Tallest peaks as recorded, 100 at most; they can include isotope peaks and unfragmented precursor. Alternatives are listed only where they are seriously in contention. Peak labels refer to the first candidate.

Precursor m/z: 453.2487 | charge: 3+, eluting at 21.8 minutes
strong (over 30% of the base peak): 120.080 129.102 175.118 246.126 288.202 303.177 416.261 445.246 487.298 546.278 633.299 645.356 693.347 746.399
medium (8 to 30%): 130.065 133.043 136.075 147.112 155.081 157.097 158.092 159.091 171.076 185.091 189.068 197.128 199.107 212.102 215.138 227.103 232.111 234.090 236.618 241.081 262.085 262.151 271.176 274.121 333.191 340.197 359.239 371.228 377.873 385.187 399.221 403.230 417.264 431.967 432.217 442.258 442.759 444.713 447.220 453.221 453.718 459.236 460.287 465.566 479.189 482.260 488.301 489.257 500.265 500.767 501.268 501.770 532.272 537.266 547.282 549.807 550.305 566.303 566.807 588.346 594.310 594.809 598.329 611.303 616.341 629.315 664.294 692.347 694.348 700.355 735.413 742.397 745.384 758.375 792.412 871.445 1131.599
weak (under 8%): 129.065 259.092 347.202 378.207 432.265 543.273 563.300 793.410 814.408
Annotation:
* 175.12 = y1
* 288.20 = y2
* 359.24 = y3
* 416.26 = y4
* 487.30 = y5
* 616.34 = y6
* 745.38 = y7
* 371.23 = b3
* 742.40 = b6
* 871.45 = b7
* 158.09 = y1-17
* 271.18 = y2-17
* 598.33 = y6-18
* 417.26 = y4 isotope
* 488.30 = y5 isotope
Putative peptide: IKEIEEEAGALR, probability 98%
PTMs: none
Elemental formula: C58H100N16O21
Mass error: -0.5 ppm
Matched intensity: 22%
Bond coverage: 8 of 11
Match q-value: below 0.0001
Order not shown by the fragments: I1-E3, I4-E5
Likely interfering peptide: SPETEHPNKVFGWGAR (4+), giving b2 185.09, y3 303.18, y4 489.26, y5 546.28, y6 693.35, y7 792.41, y10 1131.60

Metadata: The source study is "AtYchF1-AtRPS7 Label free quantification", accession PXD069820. The sample derives from Arabidopsis thaliana. Label-free proteomics of Arabidopsis seedlings overexpressing AtYchF1 or AtRPS7 in their respective knockdown mutant backgrounds. Lines expressing interaction-deficient mutant forms are included to assess the functional significance of the YchF1–RPS7 interaction, with Columbia wild type as a control. Sample conditions: material: whole seedlings; time: 11 days old. Enzyme used for proteolysis: trypsin. Fragmentation was carried out by HCD, with Orbitrap Fusion Lumos as the instrument.